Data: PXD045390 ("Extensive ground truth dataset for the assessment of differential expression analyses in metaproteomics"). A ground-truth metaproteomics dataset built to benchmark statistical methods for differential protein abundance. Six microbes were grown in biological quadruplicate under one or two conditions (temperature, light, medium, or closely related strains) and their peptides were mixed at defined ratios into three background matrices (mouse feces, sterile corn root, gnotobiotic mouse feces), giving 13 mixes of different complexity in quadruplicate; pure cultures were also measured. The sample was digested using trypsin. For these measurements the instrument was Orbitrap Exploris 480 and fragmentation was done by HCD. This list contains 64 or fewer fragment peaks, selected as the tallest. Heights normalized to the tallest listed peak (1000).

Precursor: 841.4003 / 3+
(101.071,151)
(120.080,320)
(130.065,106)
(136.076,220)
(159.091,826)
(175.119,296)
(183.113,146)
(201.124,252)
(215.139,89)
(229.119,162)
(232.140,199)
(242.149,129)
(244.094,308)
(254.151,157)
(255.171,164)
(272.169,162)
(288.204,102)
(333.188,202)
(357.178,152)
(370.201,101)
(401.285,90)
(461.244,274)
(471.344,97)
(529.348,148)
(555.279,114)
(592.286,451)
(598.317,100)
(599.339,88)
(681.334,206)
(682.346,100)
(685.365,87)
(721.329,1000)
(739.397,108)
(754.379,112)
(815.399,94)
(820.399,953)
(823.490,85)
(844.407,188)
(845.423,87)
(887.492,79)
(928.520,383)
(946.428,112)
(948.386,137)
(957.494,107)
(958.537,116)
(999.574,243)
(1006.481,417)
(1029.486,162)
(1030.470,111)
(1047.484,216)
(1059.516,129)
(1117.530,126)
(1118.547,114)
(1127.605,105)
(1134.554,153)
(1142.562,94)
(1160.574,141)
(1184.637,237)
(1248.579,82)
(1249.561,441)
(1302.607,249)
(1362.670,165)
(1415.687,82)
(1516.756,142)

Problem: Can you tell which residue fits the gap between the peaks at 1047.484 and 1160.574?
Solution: That is a gap of 113.090, so it matches leucine or isoleucine (L/I) (residue mass 113.084).

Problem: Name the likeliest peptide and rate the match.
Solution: ISAFDSGPGNTLIDQWVEMQTGR (0.99)

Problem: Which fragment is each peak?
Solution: {"175.119": "y(1)", "232.140": "y(2)", "333.188": "y(3)", "461.244": "y(4)", "592.286": "y(5)", "721.329": "y(6)", "820.399": "y(7)", "1006.481": "y(8)", "1134.554": "y(9)", "1249.561": "y(10)", "1362.670": "y(11)", "201.124": "b(2)", "946.428": "b(10)", "1047.484": "b(11)", "1160.574": "b(12)", "1516.756": "b(15)", "1117.530": "y(9)-NH3", "183.113": "b(2)-H2O", "254.151": "b(3)-H2O", "1142.562": "b(12)-H2O", "215.139": "internal-TL", "229.119": "internal-ID", "244.094": "internal-DQ", "357.178": "internal-IDQ", "101.071": "imm Q", "120.080": "imm F", "159.091": "imm W"}

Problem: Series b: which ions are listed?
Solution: b2, b10, b11, b12 and b15.

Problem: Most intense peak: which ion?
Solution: Ion: y(6). m/z: 721.329. Corresponds to the last 6 residues (EMQTGR), charge 1+.